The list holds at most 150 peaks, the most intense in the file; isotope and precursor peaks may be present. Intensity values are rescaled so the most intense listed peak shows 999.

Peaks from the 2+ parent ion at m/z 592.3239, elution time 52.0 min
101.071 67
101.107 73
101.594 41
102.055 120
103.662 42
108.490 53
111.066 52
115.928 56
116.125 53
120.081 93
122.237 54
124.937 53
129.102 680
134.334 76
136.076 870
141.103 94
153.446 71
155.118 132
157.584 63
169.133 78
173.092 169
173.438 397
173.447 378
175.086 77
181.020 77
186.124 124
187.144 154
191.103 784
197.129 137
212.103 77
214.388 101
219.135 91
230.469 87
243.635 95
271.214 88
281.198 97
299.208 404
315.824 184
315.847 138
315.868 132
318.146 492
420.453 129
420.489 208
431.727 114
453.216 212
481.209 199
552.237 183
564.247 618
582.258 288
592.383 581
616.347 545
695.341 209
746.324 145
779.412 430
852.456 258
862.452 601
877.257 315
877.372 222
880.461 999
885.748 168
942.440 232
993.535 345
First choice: KVAPGYYTLTA
Match probability: 99%
Close rivals: nothing close
PTMs: none
Mass error: +4.0 ppm
Matched intensity: 48%
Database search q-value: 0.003
Protein: Integrin beta-4 (ITGB4, P16144)
Position in protein: 915-925
Explained peaks:
* 101.107 = a1
* 136.076 = Y immonium
* 173.092 = y2-18
* 191.103 = y2
* 271.214 = a3
* 281.198 = b3-18
* 299.208 = b3
* 318.146 = internal-PGY
* 431.727 = b8-18(2+)
* 481.209 = internal-PGYY
* 582.258 = internal-PGYYT
* 616.347 = b6
* 695.341 = internal-PGYYTL
* 779.412 = b7
* 862.452 = b8-18
* 880.461 = b8
* 993.535 = b9

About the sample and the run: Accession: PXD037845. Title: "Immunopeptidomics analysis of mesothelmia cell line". This sample is of Homo sapiens origin. No protease was added before measurement. Recorded on Orbitrap Fusion.